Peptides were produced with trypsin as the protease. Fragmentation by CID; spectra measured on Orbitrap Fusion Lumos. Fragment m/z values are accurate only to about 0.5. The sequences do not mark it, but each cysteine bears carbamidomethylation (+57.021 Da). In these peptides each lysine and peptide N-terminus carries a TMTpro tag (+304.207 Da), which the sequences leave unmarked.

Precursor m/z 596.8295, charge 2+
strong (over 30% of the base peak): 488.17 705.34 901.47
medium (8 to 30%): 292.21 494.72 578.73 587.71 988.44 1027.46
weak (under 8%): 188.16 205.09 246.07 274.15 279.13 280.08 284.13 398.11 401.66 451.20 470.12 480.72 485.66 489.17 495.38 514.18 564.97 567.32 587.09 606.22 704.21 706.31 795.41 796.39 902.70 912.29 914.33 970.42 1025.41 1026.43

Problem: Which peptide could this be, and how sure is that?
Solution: ATEVPVSW
Certainty: 0.98

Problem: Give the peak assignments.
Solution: 205.09 = y1 | 292.21 = y2 | 488.17 = y4 | 705.34 = b4 | 901.47 = b6 | 988.44 = b7 | 970.42 = b7-H2O | 587.71 = precursor-H2O^2+ | 489.17 = y4 13C | 706.31 = b4 13C